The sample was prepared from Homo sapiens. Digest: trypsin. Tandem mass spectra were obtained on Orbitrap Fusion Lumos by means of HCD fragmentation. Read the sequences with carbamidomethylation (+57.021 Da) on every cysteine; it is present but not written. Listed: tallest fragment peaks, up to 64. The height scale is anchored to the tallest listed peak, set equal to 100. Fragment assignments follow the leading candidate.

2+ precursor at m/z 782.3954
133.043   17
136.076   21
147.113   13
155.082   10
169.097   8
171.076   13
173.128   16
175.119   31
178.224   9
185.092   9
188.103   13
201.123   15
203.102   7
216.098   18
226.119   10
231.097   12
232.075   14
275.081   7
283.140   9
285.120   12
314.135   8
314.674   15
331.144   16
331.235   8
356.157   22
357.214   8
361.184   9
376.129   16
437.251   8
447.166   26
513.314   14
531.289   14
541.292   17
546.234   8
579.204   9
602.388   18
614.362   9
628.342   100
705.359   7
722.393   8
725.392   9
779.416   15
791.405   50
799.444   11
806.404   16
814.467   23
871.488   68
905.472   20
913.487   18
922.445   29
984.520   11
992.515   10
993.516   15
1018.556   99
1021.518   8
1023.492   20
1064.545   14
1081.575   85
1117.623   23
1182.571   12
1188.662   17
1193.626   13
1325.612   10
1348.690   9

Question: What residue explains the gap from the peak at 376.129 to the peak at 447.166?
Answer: The residue matching the gap of 71.037 is alanine (A), residue mass 71.037.

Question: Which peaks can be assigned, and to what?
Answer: 133.04 (immonium C(cam)) | 147.11 (y1) | 188.10 (a2) | 201.12 (y2-NH3) | 216.10 (b2) | 331.14 (internal CAV) | 331.24 (y3) | 376.13 (b3) | 447.17 (b4) | 546.23 (b5) | 602.39 (y6) | 814.47 (y8) | 871.49 (y9) | 1018.56 (y10) | 1117.62 (y11) | 1188.66 (y12) | 1348.69 (y13)

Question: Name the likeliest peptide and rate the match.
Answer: NTCAVFGPDGTLLAK
Probability correct: 0.99
Could also be: none